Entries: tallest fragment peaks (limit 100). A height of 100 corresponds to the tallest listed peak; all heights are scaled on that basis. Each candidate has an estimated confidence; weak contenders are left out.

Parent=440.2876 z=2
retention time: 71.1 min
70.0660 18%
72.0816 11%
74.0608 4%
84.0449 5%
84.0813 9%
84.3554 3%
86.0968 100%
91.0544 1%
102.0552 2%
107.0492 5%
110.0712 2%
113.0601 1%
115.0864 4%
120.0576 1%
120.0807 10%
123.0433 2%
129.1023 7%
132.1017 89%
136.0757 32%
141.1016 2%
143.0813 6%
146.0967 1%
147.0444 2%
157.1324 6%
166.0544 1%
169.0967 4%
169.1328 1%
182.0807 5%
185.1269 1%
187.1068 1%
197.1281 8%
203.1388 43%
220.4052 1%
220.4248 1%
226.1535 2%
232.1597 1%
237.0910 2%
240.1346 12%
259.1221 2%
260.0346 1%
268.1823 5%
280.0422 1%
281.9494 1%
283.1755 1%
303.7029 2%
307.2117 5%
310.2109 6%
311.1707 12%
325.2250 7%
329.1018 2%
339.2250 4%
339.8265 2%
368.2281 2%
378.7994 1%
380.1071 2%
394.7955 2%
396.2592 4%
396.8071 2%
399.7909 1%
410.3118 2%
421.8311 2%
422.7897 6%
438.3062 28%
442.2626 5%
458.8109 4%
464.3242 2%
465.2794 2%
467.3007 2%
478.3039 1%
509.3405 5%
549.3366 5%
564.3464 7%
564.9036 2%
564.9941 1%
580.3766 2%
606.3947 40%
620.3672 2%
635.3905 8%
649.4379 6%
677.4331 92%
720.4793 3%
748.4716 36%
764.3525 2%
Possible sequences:
1. KPVIPAAAL	almost certain
Formula: C42H74N10O10
Calculated mass: 878.5589 Da
Precursor mass error: +1.9 ppm
Share of listed intensity explained: 77%
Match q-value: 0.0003
Taxon: Homo sapiens
Fragment assignments:
y1: 132.1017
y2: 203.1388
y5: 442.2626
b2: 226.1535
b3: 325.2250
b4: 438.3062
b5^2: 268.1823
b6: 606.3947
b6^2: 303.7029
b7: 677.4331
b7^2: 339.2250
b8: 748.4716
y2-H2O: 185.1269
b3-H2O: 307.2117
a4: 410.3118
a7: 649.4379
a8: 720.4793
internal AA-CO: 115.0864
internal PA-CO: 141.1016
internal AA: 143.0813
internal PA: 169.0967
internal PV-CO: 169.1328
internal PV: 197.1281
internal PAA: 240.1346
internal PVI: 310.2109
internal PAAA: 311.1707
internal PVIPA: 478.3039
internal PVIPAA: 549.3366
imm. P: 70.0660
imm. V: 72.0816
imm. K-NH3: 84.0813
imm. L/I: 86.0968

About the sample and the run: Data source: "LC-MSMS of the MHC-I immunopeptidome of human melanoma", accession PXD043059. organism=Homo sapiens. Experimental condition: extract: MHC class I immunoprecipitated peptides. Protease treatment was omitted before the peptides were measured. MS used: orbitrap.